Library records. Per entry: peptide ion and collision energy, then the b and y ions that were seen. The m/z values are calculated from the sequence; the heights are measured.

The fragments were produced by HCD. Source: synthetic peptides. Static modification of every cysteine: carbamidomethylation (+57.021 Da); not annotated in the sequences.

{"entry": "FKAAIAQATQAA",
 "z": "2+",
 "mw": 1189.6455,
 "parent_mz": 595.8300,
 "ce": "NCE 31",
 "mz": [161.092,531.329,801.462,730.425,418.245,602.366,289.151,902.509,551.306,365.716,451.758,1030.568,401.235,515.788,347.208,390.198,660.331,589.294],
 "I": [100.0,91.0,66.0,53.0,48.0,46.0,39.0,38.0,31.0,30.0,30.0,29.0,25.0,22.0,20.0,19.0,19.0,14.0],
 "ann": ["y2","b5","b8","b7","b4","b6","y3","b9","b11²⁺","b7²⁺","b9²⁺","b10","b8²⁺","b10²⁺","b3","y4","y7","y6"]}

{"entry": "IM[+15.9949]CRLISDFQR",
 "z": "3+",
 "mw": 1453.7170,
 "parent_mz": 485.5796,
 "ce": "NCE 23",
 "mz": [671.324,597.806,652.305,402.217,345.675,690.343,450.246,565.273,261.127,445.733,503.246,765.389,326.656,289.133,517.791,803.427,175.119,303.178,577.258],
 "I": [100.0,90.0,67.0,25.0,21.0,18.0,15.0,12.0,9.0,9.0,7.0,6.0,5.0,4.0,4.0,3.0,2.0,2.0,1.0],
 "ann": ["y10²⁺","y9²⁺","y5","b6²⁺","b5²⁺","b5","y3","y4","b2","b7²⁺","b8²⁺","y6","y5²⁺","b4²⁺","y8²⁺","b6","y1","y2","b4"]}

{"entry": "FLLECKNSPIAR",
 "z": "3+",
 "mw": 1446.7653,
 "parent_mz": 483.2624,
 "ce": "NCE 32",
 "mz": [594.314,657.368,473.250,456.293,543.325,261.160,785.463,945.493,650.856,537.772,175.119,228.650,246.156,359.240,1074.536,393.235,374.244,905.455,272.166,503.286],
 "I": [100.0,90.0,75.0,69.0,52.0,41.0,34.0,34.0,29.0,28.0,19.0,14.0,13.0,12.0,10.0,9.0,2.0,2.0,1.0,1.0],
 "ann": ["y10²⁺","y6","y8²⁺","y4","y5","b2","y7","y8","y11²⁺","y9²⁺","y1","y4²⁺","y2","y3","y9","y7²⁺","b3","b7","y5²⁺","b4"]}

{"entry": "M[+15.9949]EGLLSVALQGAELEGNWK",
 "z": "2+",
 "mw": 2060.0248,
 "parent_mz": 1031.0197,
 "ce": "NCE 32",
 "mz": [334.107,1315.656,277.085,1003.484,447.191,1501.765,504.257,1244.627,746.383,1131.543,1414.733,633.299,1614.849,560.275,875.426,946.463,333.192,647.307,817.412,147.113],
 "I": [100.0,96.0,81.0,79.0,68.0,66.0,57.0,52.0,37.0,36.0,36.0,35.0,29.0,22.0,18.0,18.0,16.0,9.0,9.0,4.0],
 "ann": ["b3","b13","b2","y9","b4","y14","y4","y11","y6","y10","y13","y5","y15","b5","y7","y8","y2","b6","b8","y1"]}